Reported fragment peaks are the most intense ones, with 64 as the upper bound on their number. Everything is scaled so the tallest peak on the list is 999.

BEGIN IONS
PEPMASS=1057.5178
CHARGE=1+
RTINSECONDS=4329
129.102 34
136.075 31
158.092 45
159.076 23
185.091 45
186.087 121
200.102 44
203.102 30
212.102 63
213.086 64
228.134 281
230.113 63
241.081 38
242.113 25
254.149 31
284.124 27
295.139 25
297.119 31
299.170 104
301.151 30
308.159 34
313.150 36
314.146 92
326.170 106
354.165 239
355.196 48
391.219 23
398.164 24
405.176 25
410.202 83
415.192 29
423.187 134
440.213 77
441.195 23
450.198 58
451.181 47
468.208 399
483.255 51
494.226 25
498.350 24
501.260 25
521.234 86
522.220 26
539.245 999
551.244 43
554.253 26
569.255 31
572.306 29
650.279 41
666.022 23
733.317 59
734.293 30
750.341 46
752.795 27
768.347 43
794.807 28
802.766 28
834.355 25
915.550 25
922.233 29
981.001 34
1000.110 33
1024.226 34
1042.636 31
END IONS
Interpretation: [-17.0265]-QEINAQTTGL 0.99
Modified residues: cyclisation to pyroglutamate on the N-terminus | Chemical formula: C44H72N12O18 | Explained intensity: 71% | Bonds covered: 6 of 9 | Taxon: Homo sapiens | Precursor neutral mass: 1056.511 Da
Annotation: [(158.09, "int(NA-CO)"), (159.08, "int(TG)"), (185.09, "int(TT-H2O)"), (186.09, "int(NA)"), (200.10, "int(AQ)"), (203.10, "int(TT)"), (212.10, "int(QT-H2O)"), (213.09, "a2"), (228.13, "int(IN)"), (230.11, "int(QT)"), (241.08, "b2"), (299.17, "int(INA)"), (301.15, "int(AQT)"), (314.15, "int(NAQ)"), (326.17, "a3"), (354.17, "b3"), (391.22, "y4"), (415.19, "int(NAQT)"), (440.21, "a4"), (468.21, "b4"), (501.26, "y5-H2O"), (521.23, "b5-H2O"), (522.22, "b5-NH3"), (539.25, "b5"), (572.31, "y6-H2O"), (650.28, "b6-NH3"), (750.34, "b7-H2O"), (768.35, "b7")]

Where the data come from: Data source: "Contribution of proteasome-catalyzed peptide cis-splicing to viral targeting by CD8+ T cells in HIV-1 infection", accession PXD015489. Origin (species): Homo sapiens. Recorded for this sample: strain: C8166; material: T cell line cells; treatment: uninfected; extract: HLA class I-bound peptides (W6/32 immunoprecipitation). Protease digestion: not performed. Source instrument: Orbitrap Fusion Lumos.